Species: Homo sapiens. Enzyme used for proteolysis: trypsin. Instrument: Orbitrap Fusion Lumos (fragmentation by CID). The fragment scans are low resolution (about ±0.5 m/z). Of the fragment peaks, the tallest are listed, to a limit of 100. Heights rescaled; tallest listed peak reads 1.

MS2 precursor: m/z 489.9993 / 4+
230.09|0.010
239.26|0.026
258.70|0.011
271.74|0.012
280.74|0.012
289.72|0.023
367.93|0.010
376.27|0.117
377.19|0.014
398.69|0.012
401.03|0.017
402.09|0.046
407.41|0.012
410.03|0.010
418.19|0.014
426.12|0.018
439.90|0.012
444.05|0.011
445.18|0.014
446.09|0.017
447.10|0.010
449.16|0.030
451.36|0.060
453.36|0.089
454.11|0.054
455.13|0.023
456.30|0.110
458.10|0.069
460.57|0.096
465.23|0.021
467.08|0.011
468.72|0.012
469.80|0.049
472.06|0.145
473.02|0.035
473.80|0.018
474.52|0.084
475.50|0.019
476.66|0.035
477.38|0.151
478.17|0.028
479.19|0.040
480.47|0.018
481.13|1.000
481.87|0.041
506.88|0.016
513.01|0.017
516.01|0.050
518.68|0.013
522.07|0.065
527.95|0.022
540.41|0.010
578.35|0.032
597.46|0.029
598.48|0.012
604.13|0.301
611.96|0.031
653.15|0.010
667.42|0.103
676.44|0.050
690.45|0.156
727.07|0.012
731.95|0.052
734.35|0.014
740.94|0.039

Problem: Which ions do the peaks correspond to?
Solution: 376.27 -> y1 +K(+229.16), 477.38 -> y2 +T, 578.35 -> y3 +T, 472.06 -> b6 2+, 597.46 -> b9 2+ +HGG, 690.45 -> b10 2+ +W, 460.57 -> b10 3+, 740.94 -> b11 2+ +T, 377.19 -> y1 isotope

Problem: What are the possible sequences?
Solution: (+229.16)-QM(+15.99)NDAHHGGWTTK(+229.16)
Estimated confidence: 98%
Competing matches: -